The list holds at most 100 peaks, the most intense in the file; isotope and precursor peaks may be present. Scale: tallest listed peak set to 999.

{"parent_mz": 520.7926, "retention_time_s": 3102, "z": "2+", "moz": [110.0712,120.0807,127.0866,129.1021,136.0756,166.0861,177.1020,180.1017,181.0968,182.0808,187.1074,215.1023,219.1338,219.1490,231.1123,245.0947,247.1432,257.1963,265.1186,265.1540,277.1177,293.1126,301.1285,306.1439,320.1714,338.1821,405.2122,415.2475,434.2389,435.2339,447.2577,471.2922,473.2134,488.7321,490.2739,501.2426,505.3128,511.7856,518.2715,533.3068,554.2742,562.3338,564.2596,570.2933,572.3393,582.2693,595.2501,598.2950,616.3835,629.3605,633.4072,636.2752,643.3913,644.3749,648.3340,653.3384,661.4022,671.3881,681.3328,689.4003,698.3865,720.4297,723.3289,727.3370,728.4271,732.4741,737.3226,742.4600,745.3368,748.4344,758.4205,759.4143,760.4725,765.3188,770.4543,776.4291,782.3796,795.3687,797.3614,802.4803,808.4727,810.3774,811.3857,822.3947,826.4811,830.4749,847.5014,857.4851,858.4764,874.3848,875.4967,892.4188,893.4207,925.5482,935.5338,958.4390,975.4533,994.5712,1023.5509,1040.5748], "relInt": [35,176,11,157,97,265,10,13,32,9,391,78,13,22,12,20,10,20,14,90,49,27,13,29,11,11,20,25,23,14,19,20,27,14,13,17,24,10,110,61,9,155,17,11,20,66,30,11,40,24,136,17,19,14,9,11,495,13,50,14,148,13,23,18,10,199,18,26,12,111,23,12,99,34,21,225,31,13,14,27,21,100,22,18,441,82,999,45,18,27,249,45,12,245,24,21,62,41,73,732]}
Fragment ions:
166.0861 y1 +F
265.1540 y2 +V
570.2933 y5 +TGF
698.3865 y6 +K
826.4811 y7 +K
925.5482 y8 +V
215.1023 b2 +DV
471.2922 b4 +KK
572.3393 b5 +T
629.3605 b6 +G
776.4291 b7 +F
875.4967 b8 +V
247.1432 y2-H2O
808.4727 y7-H2O
758.4205 b7-H2O
857.4851 b8-H2O
858.4764 b8-NH3
187.1074 a2
748.4344 a7
847.5014 a8
511.7856 precursor-H2O 2+
1040.5748 precursor
306.1439 internal TGF
405.2122 internal TGFV
434.2389 internal KTGF
120.0807 imm(F)
Candidate: DVKKTGFVF (99%)
Modifications: none | Calculated monoisotopic mass: 1039.5702 Da | Precursor mass error: +0.4 ppm | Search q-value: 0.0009 | Precursor neutral mass: 1039.571 Da
Another precursor seems to contribute: M(ox)PTVHYEF, 2+, precursor 520.23. Ions: b2 245.0947, b5 582.2693, y4 595.2501, b6 745.3368, y6 795.3687, y7 892.4188

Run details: Sample conditions: organism: Homo sapiens infected with Mycobacterium bovis BCG; strain: THP-1; material: macrophage-like cells (PMA-differentiated); treatment: infection with BCG-GFP; extract: HLA class I-bound peptides (W6/32 immunoprecipitation); fraction: pooled even HPLC fractions. Prep note: protease digestion skipped. Tandem mass spectra were obtained on Orbitrap Fusion Lumos.